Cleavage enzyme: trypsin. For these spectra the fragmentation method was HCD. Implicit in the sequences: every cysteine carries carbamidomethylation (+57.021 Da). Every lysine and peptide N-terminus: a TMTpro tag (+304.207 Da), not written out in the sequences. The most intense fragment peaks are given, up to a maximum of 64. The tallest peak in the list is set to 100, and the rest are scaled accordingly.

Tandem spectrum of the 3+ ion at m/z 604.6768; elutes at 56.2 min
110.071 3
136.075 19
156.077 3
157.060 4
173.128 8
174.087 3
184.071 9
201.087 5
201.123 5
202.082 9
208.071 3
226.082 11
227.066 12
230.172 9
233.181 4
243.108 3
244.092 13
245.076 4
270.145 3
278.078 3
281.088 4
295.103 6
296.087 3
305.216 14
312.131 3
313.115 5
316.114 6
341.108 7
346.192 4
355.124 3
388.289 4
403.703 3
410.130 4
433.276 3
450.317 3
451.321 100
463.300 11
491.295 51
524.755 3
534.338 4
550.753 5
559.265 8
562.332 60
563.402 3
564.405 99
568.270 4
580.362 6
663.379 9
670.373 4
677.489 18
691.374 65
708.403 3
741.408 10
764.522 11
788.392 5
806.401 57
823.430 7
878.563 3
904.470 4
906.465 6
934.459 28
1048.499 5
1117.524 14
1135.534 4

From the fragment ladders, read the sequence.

Neutral precursor mass: 1811.009 Da, from m/z 604.6768 at charge 3+.

y series, read from the C-terminus, beginning at water plus a proton (19.018):
y1 451.321: +432.303 = K(+304.21)
y2 564.405: +113.084 = L/I
y3 677.489: +113.084 = L/I
y4 764.522: +87.033 = S
y5 878.563: +114.041 = N
Spacing between the final y ion and MH+: 933.45 = a stretch of undetermined residues

b series, N-terminal end first, starting from the mass of a proton (1.007):
b1 491.295: +490.288 = W with the terminal +304.21
b2 562.332: +71.037 = A
b3 691.374: +129.042 = E
b4 806.401: +115.027 = D
b5 934.459: +128.058 = Q
b6 1048.499: +114.040 = N
b7 1135.534: +87.035 = S
From: last b ion; to: whole peptide (MH+ - H2O); difference: 658.47 = a stretch of undetermined residues

It matches WAEDQNSLLK, which is 1811.007 Da by calculation. The ladders do not distinguish L from I.

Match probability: 99%
Marked peaks: 451.321 is y1, 564.405 is y2, 691.374 is b3, 562.332 is b2, 806.401 is b4, 491.295 is b1, 934.459 is b5, 677.489 is y3, 1117.524 is b7-H2O, 305.216 is cleaved tag, 244.092 is internal DQ, 227.066 is internal ED-H2O, 463.300 is a1, 764.522 is y4, 202.082 is internal NS, 663.379 is a3, 184.071 is internal NS-H2O, 173.128 is internal SL-CO, 906.465 is a5, 316.114 is internal AED, 201.087 is internal AE, 201.123 is internal SL, 788.392 is b4-H2O, 1048.499 is b6, 1135.534 is b7, 245.076 is internal ED, 534.338 is a2, 174.087 is internal NS-CO, 878.563 is y5, 243.108 is internal QN